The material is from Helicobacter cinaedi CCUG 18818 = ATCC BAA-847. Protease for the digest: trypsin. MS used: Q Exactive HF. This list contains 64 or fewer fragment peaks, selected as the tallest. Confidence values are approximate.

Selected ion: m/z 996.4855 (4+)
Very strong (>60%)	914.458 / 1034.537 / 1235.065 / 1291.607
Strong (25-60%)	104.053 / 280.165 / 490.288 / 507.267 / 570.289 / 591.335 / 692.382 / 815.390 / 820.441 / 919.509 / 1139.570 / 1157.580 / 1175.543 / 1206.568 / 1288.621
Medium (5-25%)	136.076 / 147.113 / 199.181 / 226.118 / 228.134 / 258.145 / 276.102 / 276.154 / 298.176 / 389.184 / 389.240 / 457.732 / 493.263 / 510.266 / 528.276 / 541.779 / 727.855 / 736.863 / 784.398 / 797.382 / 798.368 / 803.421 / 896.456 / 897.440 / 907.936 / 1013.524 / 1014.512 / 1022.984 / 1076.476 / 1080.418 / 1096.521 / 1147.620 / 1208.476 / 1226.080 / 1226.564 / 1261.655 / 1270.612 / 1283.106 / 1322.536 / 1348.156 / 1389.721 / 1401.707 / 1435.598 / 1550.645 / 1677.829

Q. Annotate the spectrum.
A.
* 1235.065 = y22(2+)
* 1034.537 = y9
* 914.458 = b10
* 1291.607 = y23(2+)
* 1157.580 = b13
* 1288.621 = b14
* 692.382 = y6
* 919.509 = y8
* 820.441 = y7
* 1139.570 = b13-18
* 104.053 = immonium M
* 1206.568 = y21(2+)
* 490.288 = y4
* 815.390 = b9
* 591.335 = y5
* 1261.655 = y11
* 1013.524 = b11
* 1226.564 = y22-17(2+)
* 1389.721 = y13
* 907.936 = y16(2+)
* 1096.521 = y19(2+)
* 897.440 = b10-17
* 389.240 = y3
* 1270.612 = b14-18
* 276.154 = y2
* 1147.620 = y10
* 228.134 = b3
* 510.266 = b6-18
* 1022.984 = y18(2+)
* 798.368 = b9-17
* 1283.106 = y23-17(2+)
* 803.421 = y7-17
* 1348.156 = y24(2+)
* 797.382 = b9-18
* 136.076 = immonium Y
* 528.276 = b6
* 1401.707 = b15
* 258.145 = y2-18
* 276.102 = internal SGM
* 389.184 = internal SGMI
* 147.113 = y1

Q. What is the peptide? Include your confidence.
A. LGGNSVSEAVVSGMIIGGYFTEHC[+57.0215]QGANLDVQTTTLEK
Confidence: 99%
Could also be: none in contention

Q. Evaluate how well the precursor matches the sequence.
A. A theoretical m/z of 996.4845 puts the error at +1.0 ppm.